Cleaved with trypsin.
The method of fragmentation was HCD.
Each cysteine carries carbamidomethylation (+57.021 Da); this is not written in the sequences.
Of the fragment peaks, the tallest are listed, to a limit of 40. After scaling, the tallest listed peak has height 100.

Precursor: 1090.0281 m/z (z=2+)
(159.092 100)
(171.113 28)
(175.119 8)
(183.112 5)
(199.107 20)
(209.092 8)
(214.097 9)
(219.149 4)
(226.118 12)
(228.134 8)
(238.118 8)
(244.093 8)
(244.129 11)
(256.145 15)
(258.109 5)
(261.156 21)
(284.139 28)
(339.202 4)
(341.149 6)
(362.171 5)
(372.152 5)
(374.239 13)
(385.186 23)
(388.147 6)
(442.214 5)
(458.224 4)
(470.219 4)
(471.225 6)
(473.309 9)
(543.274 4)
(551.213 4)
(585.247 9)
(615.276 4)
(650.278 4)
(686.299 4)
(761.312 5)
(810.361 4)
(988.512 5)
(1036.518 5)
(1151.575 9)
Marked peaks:
* 261.156 = y2 +NK
* 374.239 = y3 +L
* 473.309 = y4 +V
* 988.512 = y9
* 1151.575 = y10 +Y
* 199.107 = b2 +TP
* 385.186 = b3 +W
* 686.299 = b5 +WD
* 244.129 = y2-NH3
* 171.113 = a2
* 228.134 = internal-QV
* 244.093 = internal-NE
* 256.145 = internal-PW-CO
* 258.109 = internal-EQ
* 284.139 = internal-PW
* 372.152 = internal-NEQ
* 388.147 = internal-GSNE
* 470.219 = internal-PWW
* 585.247 = internal-PWWD
* 159.092 = Imm-W
Putative peptide: TPWWDGSVVYGSNEQVLNK - 0.90
Mass error: +1.6 ppm; Explained intensity: 74%; Precursor neutral mass: 2178.042 Da